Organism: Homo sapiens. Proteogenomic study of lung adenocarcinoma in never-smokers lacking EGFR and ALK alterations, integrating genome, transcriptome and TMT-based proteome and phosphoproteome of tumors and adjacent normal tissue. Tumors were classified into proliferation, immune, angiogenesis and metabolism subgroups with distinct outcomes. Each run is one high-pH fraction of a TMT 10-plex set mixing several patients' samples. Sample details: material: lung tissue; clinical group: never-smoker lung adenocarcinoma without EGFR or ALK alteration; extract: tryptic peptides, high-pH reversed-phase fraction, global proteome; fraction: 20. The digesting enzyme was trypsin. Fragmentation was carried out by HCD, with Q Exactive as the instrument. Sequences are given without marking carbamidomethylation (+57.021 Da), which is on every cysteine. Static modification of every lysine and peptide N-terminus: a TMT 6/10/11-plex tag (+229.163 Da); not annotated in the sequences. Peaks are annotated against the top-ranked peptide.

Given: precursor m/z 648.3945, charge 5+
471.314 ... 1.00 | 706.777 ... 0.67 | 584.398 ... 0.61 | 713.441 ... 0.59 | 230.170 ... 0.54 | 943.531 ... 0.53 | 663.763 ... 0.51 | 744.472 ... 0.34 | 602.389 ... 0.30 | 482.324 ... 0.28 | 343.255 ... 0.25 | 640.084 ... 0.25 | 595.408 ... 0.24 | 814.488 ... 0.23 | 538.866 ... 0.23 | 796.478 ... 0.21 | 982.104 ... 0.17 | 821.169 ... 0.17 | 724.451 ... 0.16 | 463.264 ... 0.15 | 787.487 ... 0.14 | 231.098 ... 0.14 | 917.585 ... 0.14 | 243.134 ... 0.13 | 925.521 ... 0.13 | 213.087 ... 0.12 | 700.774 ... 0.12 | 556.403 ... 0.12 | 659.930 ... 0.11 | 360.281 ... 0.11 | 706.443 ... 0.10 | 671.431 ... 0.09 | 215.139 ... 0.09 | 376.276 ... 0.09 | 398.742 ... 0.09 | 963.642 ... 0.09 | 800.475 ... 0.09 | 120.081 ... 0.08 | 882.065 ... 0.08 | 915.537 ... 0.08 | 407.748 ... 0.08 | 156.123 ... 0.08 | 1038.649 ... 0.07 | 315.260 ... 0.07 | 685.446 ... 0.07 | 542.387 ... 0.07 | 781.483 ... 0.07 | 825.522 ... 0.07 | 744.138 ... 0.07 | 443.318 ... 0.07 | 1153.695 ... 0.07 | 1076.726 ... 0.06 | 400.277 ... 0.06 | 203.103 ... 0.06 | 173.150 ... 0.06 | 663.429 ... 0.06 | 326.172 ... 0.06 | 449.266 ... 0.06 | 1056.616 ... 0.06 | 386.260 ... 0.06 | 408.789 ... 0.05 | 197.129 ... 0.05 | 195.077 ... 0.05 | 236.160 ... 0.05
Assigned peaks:
mz,ion
120.081,immonium F
230.170,cleaved tag
315.260,a1
343.255,b1
376.276,y1
443.318,a2
471.314,b2
542.387,int ALK
556.403,a3
584.398,b3
671.431,int EALK
685.446,a4
713.441,b4
796.478,b5-H2O
814.488,b5
915.537,a6
925.521,b6-H2O
943.531,b6
963.642,y4-CH4SO
1056.616,b7
1076.726,y5-CH4SO
Candidate sequences:
1) LQLETEIEALKEELLFM(+15.99)KK | 0.90
Modifications: oxidation on M17 | Chemical formula: C137[13C]16H257N27[15N]4O41S | Matched intensity: 45% | Bond coverage: 8 of 18 | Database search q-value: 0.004 | Precursor neutral mass: 3236.936 Da